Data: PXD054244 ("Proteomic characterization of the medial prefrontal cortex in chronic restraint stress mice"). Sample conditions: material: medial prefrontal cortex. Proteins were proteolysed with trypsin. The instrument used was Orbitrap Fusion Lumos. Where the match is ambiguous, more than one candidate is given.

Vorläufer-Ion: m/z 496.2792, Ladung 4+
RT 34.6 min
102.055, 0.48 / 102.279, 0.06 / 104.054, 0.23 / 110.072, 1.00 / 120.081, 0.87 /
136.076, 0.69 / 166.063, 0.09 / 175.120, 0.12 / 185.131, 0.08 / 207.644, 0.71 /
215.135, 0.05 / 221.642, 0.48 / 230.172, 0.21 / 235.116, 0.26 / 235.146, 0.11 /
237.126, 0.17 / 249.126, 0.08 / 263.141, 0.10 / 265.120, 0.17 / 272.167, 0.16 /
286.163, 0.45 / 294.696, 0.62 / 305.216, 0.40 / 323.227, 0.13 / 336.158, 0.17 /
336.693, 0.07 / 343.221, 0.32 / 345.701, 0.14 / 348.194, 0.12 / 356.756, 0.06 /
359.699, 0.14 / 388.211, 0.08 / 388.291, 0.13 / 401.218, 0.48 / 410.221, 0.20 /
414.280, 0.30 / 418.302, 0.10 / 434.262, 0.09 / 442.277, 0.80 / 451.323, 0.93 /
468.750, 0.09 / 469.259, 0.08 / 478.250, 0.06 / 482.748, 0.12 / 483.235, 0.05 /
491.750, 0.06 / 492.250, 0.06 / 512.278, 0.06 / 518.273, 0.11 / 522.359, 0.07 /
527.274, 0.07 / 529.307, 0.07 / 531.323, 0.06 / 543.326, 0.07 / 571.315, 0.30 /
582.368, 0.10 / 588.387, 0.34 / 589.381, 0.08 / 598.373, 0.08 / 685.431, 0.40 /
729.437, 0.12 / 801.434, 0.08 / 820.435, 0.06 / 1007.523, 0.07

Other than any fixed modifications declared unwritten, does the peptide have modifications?
Yes: a TMTpro tag on the N-terminus and a TMTpro tag on K11.

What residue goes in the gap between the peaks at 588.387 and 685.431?
The match is proline (P): gap 97.044, residue mass 97.053.

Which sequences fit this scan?
[+304.2071]-HEFTYALMPHK[+304.2071] (very strong, 99%)

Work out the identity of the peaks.
y1 (451.323), y2 (588.387), y2++ (294.696), y3 (685.431), y3++ (343.221), b1 (442.277), b1++ (221.642), b2 (571.315), b2++ (286.163), b3++ (359.699), b4++ (410.221), b5++ (491.750), b6++ (527.274), b4-H2O (801.434), b4-H2O++ (401.218), b5-H2O++ (482.748), b6-H2O++ (518.273), a1 (414.280), a2 (543.326), AL internal (185.131), TY-CO internal (237.126), FT internal (249.126), TY internal (265.120), TYA internal (336.158), YAL internal (348.194), imm. E (102.055), imm. M (104.054), imm. H (110.072), imm. F (120.081), imm. Y (136.076), intact tag (305.216), b5++ 13C (492.250)

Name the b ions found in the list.
b1, b2, b3, b4, b5 and b6.

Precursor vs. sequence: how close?
The calculated m/z is 496.2758, so the error is +6.9 ppm.

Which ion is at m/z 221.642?
The annotation at m/z 221.642 is b1++, which stands for the first residue (H), charge 2+.